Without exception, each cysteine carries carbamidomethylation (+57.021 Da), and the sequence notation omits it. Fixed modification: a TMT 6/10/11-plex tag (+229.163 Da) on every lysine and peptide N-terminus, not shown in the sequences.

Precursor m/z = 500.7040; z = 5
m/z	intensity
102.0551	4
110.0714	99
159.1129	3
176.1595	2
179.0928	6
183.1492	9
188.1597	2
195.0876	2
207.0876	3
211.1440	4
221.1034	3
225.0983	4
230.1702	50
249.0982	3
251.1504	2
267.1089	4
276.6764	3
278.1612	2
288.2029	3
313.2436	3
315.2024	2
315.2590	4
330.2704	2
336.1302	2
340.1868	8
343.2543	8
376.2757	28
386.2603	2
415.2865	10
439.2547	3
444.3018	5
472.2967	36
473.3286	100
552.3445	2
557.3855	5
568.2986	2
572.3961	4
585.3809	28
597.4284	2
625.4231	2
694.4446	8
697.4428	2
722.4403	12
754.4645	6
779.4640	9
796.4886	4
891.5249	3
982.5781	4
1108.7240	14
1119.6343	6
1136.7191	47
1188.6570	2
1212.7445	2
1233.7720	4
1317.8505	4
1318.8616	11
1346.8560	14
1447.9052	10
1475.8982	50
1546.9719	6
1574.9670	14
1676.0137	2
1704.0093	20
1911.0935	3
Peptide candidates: {"IELHGKPIEVEHSVPK": "99%"}
Precursor mass error: +0.3 ppm
Intensity explained: 91%
Protein: Insulin-like growth factor 2 mRNA-binding protein 3 (IGF2BP3, O00425)
Precursor neutral mass: 2498.484 Da
Order not shown by the fragments: H12-S13
What each peak is:
- 376.2757: y1+
- 473.3286: y2+
- 572.3961: y3+
- 796.4886: y5+
- 343.2543: b1+
- 472.2967: b2+
- 585.3809: b3+
- 722.4403: b4+
- 779.4640: b5+
- 1136.7191: b6+
- 1233.7720: b7+
- 1346.8560: b8+
- 1475.8982: b9+
- 1574.9670: b10+
- 1704.0093: b11+
- 315.2590: a1+
- 444.3018: a2+
- 557.3855: a3+
- 694.4446: a4+
- 1108.7240: a6+
- 1318.8616: a8+
- 1447.9052: a9+
- 1546.9719: a10+
- 1676.0137: a11+
- 183.1492: PI-CO internal
- 195.0876: HG internal
- 207.0876: HS-H2O internal
- 211.1440: PI internal
- 225.0983: HS internal
- 249.0982: EH-H2O internal
- 251.1504: LH internal
- 267.1089: EH internal
- 340.1868: PIE internal
- 415.2865: GK internal
- 439.2547: PIEV internal
- 552.3445: HGK internal
- 568.2986: PIEVE internal
- 625.4231: GKPI internal
- 697.4428: KPIE internal
- 102.0551: immonium E
- 110.0714: immonium H
- 230.1702: cleaved tag

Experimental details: organism=Homo sapiens. Experimental condition: material: secretome (cell culture supernatant). Protease: trypsin. MS instrument: Q Exactive.